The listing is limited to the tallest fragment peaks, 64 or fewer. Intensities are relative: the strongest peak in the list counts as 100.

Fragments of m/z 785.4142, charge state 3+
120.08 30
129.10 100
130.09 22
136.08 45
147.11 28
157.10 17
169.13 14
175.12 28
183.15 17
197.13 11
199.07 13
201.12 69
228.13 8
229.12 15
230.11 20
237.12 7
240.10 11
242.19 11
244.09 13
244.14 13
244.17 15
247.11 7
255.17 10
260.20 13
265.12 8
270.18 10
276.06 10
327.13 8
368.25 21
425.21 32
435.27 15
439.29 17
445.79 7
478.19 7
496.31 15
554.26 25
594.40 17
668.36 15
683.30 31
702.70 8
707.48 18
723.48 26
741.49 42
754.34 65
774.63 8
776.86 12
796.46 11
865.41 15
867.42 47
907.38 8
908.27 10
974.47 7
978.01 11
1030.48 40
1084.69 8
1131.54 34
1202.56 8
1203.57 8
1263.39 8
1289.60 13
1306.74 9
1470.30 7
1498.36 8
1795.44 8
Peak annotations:
* 129.10 = a1
* 136.08 = immonium Y
* 157.10 = b1
* 169.13 = int. PV-CO
* 175.12 = y1
* 197.13 = int. PV
* 230.11 = int. TQ
* 237.12 = int. TY-CO
* 242.19 = a2
* 244.14 = y2-H2O
* 247.11 = int. TY-H2O
* 265.12 = int. TY
* 270.18 = b2
* 425.21 = y3
* 554.26 = y4
* 594.40 = b5
* 668.36 = int. PVLTQE
* 683.30 = y5
* 707.48 = b6
* 754.34 = y6
* 867.42 = y7
* 1030.48 = y8
* 1131.54 = y9
* 1202.56 = y10
* 1289.60 = y11
* 1306.74 = b12-H2O
Candidates:
1) (carb)-IIKPVLTQESATYIAEEYSR [confident, 99%]
PTMs: carbamylation on the N-terminus
Explained intensity: 53%
Species: Homo sapiens
Precursor neutral mass: 2353.221 Da
Order not shown by the fragments: K3-V5, T7-E9, Y18-S19

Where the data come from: Organism of origin: Homo sapiens. Sample conditions: clinical group: histologically normal; time: fetal; material: ovary; extract: basic reversed-phase peptide fractionation; method: basic reversed-phase fractionation, LTQ Orbitrap Elite; fraction: 20. The sample was digested using trypsin. The spectra were recorded with HCD fragmentation.